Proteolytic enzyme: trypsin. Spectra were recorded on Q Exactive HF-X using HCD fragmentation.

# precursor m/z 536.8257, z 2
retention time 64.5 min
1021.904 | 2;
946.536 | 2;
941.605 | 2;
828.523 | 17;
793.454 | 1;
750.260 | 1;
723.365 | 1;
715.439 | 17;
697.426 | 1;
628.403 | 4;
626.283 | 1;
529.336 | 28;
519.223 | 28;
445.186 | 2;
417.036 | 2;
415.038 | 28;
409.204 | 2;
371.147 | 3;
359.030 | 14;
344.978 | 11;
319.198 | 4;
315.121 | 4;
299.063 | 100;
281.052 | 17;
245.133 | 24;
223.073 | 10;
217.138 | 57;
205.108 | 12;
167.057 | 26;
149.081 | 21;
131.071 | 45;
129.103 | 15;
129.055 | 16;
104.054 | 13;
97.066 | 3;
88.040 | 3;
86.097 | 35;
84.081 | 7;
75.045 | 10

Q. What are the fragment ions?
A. 217.138 a2; 86.097 L/I immonium; 529.336 y5; 245.133 b2; 828.523 y8; 715.439 y7; 129.103 y1-18; 104.054 M immonium; 84.081 K-17 immonium; 628.403 y6; 319.198 y3; 941.605 y9; 697.426 y7-18

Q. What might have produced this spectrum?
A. MLISVPLATK
Estimated probability: 99%

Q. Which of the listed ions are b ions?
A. b2.